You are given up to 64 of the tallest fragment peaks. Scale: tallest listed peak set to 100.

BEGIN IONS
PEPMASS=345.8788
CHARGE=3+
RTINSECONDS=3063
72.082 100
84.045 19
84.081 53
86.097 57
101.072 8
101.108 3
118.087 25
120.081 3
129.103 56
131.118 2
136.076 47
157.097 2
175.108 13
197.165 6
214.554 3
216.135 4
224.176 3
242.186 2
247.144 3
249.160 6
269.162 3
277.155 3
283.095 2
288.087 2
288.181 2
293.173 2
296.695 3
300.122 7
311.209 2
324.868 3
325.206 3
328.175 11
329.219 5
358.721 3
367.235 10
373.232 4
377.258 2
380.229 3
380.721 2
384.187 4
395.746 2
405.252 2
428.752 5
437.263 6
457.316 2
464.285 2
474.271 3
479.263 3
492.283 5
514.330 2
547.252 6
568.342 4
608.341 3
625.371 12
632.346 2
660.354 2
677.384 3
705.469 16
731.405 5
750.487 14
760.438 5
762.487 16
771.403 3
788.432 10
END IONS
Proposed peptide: KLSKYLQGV, high
Share of listed intensity explained: 60%
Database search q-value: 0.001
Protein: Zinc finger protein 462 (ZNF462, Q96JM2)
Protein positions: 2290-2298
Measured neutral mass: 1034.615 Da
Fragment matches: 72.082: immonium V; 84.045: immonium Q-NH3; 84.081: immonium K-NH3; 86.097: immonium L/I; 101.072: immonium Q; 101.108: a1+; 118.087: y1+; 136.076: immonium Y; 157.097: y2-H2O+; 175.108: y2+; 216.135: internal-SK; 224.176: b2-H2O+; 242.186: b2+; 249.160: internal-YL-CO; 277.155: internal-YL; 311.209: b3-H2O+; 329.219: b3+; 358.721: b6-NH3++; 367.235: b6++; 405.252: internal-KYL; 457.316: b4+; 492.283: internal-LSKY

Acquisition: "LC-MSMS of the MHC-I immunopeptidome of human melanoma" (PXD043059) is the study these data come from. Organism of origin: Homo sapiens. Enzyme: none (no digestion step). Acquisition instrument: orbitrap.